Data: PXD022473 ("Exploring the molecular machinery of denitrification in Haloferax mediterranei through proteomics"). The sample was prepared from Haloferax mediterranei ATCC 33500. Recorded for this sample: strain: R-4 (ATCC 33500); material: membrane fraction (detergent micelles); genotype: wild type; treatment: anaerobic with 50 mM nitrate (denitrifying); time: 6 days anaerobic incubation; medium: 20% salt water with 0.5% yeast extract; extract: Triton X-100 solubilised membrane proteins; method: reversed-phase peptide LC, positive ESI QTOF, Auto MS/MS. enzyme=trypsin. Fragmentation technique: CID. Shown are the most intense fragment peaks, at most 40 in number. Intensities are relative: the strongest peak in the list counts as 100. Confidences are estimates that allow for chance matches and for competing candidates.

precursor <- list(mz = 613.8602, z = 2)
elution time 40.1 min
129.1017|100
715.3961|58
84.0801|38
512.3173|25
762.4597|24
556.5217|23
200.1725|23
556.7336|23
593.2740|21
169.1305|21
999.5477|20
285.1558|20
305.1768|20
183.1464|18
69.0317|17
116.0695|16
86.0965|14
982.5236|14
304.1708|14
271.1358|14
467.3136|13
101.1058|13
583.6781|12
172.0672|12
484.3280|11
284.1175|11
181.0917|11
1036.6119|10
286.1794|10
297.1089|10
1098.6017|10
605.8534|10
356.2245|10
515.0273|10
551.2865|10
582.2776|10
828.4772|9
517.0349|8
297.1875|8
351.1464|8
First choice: KVNGIPVVDGTK
Reliability: 90%
Runners-up: none close
Mods: none
Monoisotopic mass: 1225.7030 Da
Precursor mass error: +2.3 ppm
Explained intensity: 50%
Bond coverage: 5 of 11
Protein match: Nitrous-oxide reductase (nosZ, I3R9L6)
Location: 331-342
Precursor neutral mass: 1225.706 Da
Ions assigned: {"84.0801": "imm. K-NH3", "86.0965": "imm. L/I", "101.1058": "a_1", "129.1017": "y_1-H2O", "200.1725": "a_2", "285.1558": "NGI internal", "305.1768": "y_3", "512.3173": "b_5", "715.3961": "y_7", "828.4772": "y_8", "982.5236": "y_10-NH3", "999.5477": "y_10", "1098.6017": "y_11"}